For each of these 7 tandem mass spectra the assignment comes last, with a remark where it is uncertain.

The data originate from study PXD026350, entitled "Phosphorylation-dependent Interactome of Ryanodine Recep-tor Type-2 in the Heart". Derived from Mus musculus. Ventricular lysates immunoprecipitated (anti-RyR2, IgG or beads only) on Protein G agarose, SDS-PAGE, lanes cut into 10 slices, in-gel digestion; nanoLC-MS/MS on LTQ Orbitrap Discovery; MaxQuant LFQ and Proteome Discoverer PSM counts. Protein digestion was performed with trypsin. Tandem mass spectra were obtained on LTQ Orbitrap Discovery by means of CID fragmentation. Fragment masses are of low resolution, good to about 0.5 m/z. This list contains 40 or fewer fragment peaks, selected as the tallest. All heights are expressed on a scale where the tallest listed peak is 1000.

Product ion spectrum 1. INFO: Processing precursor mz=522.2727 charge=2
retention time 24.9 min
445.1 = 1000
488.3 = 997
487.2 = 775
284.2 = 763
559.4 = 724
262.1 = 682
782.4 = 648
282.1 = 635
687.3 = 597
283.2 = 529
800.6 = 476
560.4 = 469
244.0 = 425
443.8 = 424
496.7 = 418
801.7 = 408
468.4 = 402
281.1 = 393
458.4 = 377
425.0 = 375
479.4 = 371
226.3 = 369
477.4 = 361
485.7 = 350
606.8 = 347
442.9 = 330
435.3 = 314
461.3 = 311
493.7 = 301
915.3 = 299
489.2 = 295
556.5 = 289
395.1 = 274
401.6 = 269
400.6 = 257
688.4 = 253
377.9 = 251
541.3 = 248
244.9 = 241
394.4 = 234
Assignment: [Carbamidomethyl]-ADIKAPEDK
P(correct): 75%
Could also be: n/a
Observed mass: 1042.531 Da
Peak identities: y2 262.1; y4 488.3; y5 559.4; y6 687.3; y7 800.6; y7++ 400.6; y8 915.3; y8++ 458.4; b2 244.0; b5 556.5; b7 782.4; y5-H2O 541.3; y4 13C 489.2; y6 13C 688.4

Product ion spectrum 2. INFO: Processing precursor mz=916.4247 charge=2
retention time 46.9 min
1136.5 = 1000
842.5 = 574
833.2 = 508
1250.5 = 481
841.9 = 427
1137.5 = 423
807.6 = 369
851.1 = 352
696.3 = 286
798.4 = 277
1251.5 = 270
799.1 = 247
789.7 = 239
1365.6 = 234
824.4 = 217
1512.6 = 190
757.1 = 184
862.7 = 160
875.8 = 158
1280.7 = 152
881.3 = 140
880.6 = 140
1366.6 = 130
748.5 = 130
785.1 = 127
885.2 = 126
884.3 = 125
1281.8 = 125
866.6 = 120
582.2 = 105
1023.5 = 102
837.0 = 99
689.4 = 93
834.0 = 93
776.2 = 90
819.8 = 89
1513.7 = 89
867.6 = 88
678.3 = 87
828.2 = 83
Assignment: AISEELDH[Carbamidomethyl]ALNDM[Oxidation]TSI
P(correct): 35%
Could also be: [Carbamidomethyl]-AISEELDHALNDM[Oxidation]TSI (confidence 15%); AISEE[Carbamidomethyl]LDHALNDM[Oxidation]TSI (confidence 10%); AISE[Carbamidomethyl]ELDHALNDM[Oxidation]TSI (confidence 5%)
Observed mass: 1830.835 Da
Peak identities (best match): y5 582.2; y6 696.3; y14++ 824.4; b9 1023.5; b10 1136.5; b11 1250.5; b12 1365.6; b13 1512.6; b13++ 757.1; b14++ 807.6; b15++ 851.1; y6-H2O 678.3; b10 13C 1137.5; b11 13C 1251.5; b12 13C 1366.6; b13 13C 1513.7

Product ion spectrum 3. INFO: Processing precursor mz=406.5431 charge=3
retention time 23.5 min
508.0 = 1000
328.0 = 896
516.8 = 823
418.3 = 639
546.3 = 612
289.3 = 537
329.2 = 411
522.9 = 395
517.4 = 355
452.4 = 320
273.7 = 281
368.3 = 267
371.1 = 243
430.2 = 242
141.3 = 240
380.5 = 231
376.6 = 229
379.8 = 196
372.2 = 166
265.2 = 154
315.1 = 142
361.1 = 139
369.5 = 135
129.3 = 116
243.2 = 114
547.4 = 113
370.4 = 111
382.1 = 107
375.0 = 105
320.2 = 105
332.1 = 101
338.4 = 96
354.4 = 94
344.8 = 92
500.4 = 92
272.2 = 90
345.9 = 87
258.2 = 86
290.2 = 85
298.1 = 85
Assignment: [Carbamidomethyl]-KEDIEKENR
P(correct): 70%
Could also be: K[Carbamidomethyl]EDIEKENR (confidence 15%)
Observed mass: 1216.607 Da
Peak identities (best match): y2 289.3; y3 418.3; y4 546.3; y4++ 273.7; y5++ 338.4; y7++ 452.4; y8++ 516.8; b2 315.1; b3 430.2; b2-NH3 298.1; b4++ or y2-NH3 272.2; y4 13C 547.4

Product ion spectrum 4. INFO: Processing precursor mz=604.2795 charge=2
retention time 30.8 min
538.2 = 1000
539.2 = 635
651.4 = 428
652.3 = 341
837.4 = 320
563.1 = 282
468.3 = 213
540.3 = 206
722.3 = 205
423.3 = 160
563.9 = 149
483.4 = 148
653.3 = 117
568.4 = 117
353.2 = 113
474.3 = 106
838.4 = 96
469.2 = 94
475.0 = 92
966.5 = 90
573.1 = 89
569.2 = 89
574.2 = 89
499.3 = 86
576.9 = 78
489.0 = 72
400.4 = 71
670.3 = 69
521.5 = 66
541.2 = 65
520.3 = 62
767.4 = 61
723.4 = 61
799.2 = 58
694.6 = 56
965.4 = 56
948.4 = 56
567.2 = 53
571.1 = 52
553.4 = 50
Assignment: Q[Deamidated]IQDAIDM[Oxidation]EK
P(correct): 90%
Could also be: QIQ[Deamidated]DAIDM[Oxidation]EK (confidence 10%)
Elemental formula: C49H82N12O21S | Observed mass: 1206.544 Da
Peak identities (best match): y3 423.3; y4 538.2; y5 651.4; y6 722.3; y7 837.4; y8 965.4; y8++ 483.4; b6 670.3; y4-H2O 520.3; y8-NH3 948.4; y8-H2O++ 474.3; b3-H2O 353.2; b4-H2O 468.3; b7-H2O 767.4; y6 13C 723.4; y7 13C 838.4

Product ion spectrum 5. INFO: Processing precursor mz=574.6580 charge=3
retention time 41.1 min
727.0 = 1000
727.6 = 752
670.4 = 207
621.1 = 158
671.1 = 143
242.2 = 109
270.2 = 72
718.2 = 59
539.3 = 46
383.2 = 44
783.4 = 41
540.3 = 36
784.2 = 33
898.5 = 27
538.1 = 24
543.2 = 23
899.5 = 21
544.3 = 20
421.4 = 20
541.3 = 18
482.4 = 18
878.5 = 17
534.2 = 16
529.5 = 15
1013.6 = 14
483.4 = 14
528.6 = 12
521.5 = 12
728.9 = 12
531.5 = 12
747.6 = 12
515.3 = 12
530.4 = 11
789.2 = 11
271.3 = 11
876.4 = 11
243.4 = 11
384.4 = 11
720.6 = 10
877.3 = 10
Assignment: [Carbamidomethyl]-VIIVVKDGPGFYTTR
P(correct): 85%
Could also be: n/a
Elemental formula: C80H128N20O22 | Observed mass: 1720.952 Da
Peak identities: y7++ 421.4; y8 898.5; y11++ 621.1; y13++ 727.0; y14++ 783.4; b2 270.2; b3 383.2; a2 242.2; y12++ or y5-NH3 670.4

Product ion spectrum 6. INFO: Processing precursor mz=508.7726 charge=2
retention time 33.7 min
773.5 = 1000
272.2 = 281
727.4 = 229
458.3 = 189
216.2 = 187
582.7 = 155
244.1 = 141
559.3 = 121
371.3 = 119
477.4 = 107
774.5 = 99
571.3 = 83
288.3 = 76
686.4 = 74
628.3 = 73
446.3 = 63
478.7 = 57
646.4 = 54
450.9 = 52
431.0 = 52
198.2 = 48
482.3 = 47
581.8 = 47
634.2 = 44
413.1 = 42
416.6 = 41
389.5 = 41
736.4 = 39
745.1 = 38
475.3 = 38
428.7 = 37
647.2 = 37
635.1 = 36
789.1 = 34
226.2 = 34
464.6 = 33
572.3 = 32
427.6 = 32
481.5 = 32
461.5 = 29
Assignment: [Carbamidomethyl]-SVSDLSVPR
P(correct): 65%
Could also be: n/a
Observed mass: 1015.531 Da
Peak identities: y2 272.2; y3 371.3; y4 458.3; y5 571.3; y6 686.4; y7 773.5; b2 244.1; b4 446.3; b5 559.3; b6 646.4; b2-H2O 226.2; b6-H2O 628.3; b7-H2O 727.4; a2 216.2; y5 13C 572.3; y7 13C 774.5

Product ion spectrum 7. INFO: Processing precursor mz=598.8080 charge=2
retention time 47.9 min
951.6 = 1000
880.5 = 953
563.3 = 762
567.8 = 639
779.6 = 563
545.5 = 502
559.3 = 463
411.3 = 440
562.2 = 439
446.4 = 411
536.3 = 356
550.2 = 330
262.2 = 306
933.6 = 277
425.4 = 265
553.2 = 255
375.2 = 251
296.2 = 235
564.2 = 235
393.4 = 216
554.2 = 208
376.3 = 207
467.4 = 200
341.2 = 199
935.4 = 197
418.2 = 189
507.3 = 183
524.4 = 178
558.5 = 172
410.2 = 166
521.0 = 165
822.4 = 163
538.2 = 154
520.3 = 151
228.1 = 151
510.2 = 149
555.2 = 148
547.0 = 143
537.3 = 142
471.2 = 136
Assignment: [Carbamidomethyl]-TSATWFALSR
P(correct): 65%
Could also be: n/a
Observed mass: 1195.601 Da
Peak identities: y2 262.2; y3 375.2; y4 446.4; y6 779.6; y7 880.5; y8 951.6; b4 418.2; b7 822.4; b8 935.4; y8-H2O 933.6; y8-H2O++ 467.4; b2-H2O 228.1